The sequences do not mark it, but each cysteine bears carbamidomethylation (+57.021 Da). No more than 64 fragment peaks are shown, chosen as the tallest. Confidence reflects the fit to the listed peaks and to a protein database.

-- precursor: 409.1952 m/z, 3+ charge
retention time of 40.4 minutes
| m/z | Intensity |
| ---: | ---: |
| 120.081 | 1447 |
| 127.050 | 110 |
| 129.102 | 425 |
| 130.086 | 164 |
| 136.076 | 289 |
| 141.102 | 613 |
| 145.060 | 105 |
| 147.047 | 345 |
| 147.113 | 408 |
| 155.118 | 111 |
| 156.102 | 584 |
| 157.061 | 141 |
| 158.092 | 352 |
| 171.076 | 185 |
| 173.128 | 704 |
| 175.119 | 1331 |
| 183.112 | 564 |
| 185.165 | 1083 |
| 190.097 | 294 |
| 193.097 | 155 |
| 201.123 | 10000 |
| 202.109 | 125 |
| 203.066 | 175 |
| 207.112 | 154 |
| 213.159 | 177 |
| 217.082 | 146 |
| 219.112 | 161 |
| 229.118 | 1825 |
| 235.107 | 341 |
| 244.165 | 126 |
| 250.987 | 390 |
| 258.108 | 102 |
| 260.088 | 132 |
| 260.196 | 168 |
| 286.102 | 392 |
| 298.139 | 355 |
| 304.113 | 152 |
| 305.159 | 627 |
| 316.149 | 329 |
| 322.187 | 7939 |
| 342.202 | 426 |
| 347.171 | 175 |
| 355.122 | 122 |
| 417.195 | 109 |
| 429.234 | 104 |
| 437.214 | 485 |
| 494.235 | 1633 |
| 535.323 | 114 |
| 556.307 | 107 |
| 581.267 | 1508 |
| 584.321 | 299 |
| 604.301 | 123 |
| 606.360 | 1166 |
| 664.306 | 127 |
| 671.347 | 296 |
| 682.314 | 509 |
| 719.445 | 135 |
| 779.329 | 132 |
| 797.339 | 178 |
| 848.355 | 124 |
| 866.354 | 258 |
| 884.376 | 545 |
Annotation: {"175.119": "y1", "322.187": "y2", "437.214": "y3", "219.112": "y3 2+", "494.235": "y4", "581.267": "y5", "682.314": "y6", "797.339": "y7", "884.376": "y8", "229.118": "b2", "342.202": "b3", "429.234": "b4", "158.092": "y1-NH3", "305.159": "y2-NH3", "664.306": "y6-H2O", "779.329": "y7-H2O", "201.123": "a2", "127.050": "int(SG-H2O)", "145.060": "int(SG)", "203.066": "int(SD)", "217.082": "int(DT)", "260.088": "int(SGD)", "286.102": "int(SDT-H2O)", "298.139": "int(ISD-H2O)", "304.113": "int(SDT)", "316.149": "int(ISD)", "417.195": "int(ISDT)", "120.081": "immonium F"}
Proposed sequence: DIISDTSGDFR
Reliability: 99%
Not ruled out: none close
Modifications: none; Molecular formula: C51H80N14O21; Error: +1.2 ppm; Intensity explained: 75%

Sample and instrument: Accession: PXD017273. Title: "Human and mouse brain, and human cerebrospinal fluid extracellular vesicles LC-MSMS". Organisms in this study: Homo sapiens and Mus musculus. Experimental condition: material: cerebrospinal fluid extracellular vesicles; extract: phosphatidylserine affinity capture (MagCapture), in-gel digestion. For digestion, trypsin was used. Run on Q Exactive HF, fragmented with HCD.